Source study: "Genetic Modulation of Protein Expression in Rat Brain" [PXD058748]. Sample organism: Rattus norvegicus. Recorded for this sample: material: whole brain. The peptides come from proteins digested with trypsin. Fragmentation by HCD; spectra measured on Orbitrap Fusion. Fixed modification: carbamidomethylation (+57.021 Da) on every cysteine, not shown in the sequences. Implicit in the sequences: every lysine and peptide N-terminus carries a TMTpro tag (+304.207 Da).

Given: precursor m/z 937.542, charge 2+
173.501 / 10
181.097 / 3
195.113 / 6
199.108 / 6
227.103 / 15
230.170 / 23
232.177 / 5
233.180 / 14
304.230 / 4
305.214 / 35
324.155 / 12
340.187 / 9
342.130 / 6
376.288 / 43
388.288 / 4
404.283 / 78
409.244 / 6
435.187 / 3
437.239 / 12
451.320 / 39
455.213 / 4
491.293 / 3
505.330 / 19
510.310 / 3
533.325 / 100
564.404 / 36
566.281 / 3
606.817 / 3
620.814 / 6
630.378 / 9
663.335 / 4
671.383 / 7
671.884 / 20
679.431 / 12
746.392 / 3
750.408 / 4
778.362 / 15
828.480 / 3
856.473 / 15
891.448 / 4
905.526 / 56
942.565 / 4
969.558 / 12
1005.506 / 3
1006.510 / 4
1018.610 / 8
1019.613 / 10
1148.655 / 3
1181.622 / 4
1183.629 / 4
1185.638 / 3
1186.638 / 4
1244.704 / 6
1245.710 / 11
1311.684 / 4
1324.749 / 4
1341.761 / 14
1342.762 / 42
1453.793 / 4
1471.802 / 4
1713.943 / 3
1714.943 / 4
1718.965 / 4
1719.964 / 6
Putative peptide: VEPPELPEDLK
Conf.: 99%
Elemental formula: C73[13C]14H142N14[15N]4O26 | Monoisotopic mass: 1873.0694 Da | Protein: Protein THEM6 (Them6, Q5XIE1) | Taxon: Rattus norvegicus | Neutral mass: 1873.069 Da | Residues the ladder does not order: P4-E5, P7-E8
Labelled peaks:
| m/z | ion |
|---|---|
| 195.113 | int PP |
| 199.108 | int EP-CO |
| 227.103 | int EP |
| 305.214 | intact tag |
| 324.155 | int EPP |
| 340.187 | int PEL |
| 342.130 | int PED |
| 376.288 | a1 |
| 404.283 | b1 |
| 437.239 | int PPEL |
| 451.320 | y1 |
| 455.213 | int LPED |
| 505.330 | a2 |
| 533.325 | b2 |
| 564.404 | y2 |
| 566.281 | int PELPE |
| 630.378 | b3 |
| 663.335 | int PPELPE |
| 671.383 | y9++ |
| 679.431 | y3 |
| 828.480 | a5 |
| 856.473 | b5 |
| 905.526 | y5 |
| 969.558 | b6 |
| 1018.610 | y6 |
| 1244.704 | y8 |
| 1341.761 | y9 |